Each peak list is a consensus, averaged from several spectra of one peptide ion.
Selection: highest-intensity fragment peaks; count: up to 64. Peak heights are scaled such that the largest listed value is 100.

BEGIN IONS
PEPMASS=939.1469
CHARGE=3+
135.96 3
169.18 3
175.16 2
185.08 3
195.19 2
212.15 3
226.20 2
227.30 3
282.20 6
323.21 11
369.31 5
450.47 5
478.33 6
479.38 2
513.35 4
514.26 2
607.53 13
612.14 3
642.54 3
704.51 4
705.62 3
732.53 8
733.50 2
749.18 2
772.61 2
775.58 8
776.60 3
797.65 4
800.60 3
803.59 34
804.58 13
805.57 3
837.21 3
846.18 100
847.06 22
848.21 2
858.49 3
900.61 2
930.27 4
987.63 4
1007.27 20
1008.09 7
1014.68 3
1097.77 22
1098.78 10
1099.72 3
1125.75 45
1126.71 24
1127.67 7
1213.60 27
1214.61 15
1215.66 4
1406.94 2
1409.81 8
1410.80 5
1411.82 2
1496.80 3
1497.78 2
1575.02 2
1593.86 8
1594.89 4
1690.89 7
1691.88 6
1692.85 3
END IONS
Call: LRVTYVAPPQPPSPVPEESEEGSPPR
Chance of being right: 99%
PTMs: none
Formula: C125H195N33O41
Monoisotopic mass: 2814.4188 Da
Annotation:
y(1)	175.16
y(5)	513.35
y(6)	642.54
y(8)	858.49
y(9)	987.63
y(11)	1213.60
y(11)²⁺	607.53
y(13)	1409.81
y(14)	1496.80
y(14)²⁺	749.18
y(15)	1593.86
y(15)²⁺	797.65
y(16)	1690.89
y(16)²⁺	846.18
y(19)²⁺	1007.27
b(6)	732.53
b(7)	803.59
b(8)	900.61
b(10)	1125.75
b(11)²⁺	612.14
b(13)	1406.94
a(7)	775.58
a(10)	1097.77
y(5) M+1	514.26
b(6) M+1	733.50
b(7) M+1	804.58
b(10) M+1	1126.71
y(11) M+1	1214.61
y(13) M+1	1410.80
y(14) M+1	1497.78
y(15) M+1	1594.89
y(16) M+1	1691.88

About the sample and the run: organism=Zea mays. The spectra were recorded with HCD fragmentation. Fragment m/z values are accurate only to about 0.5.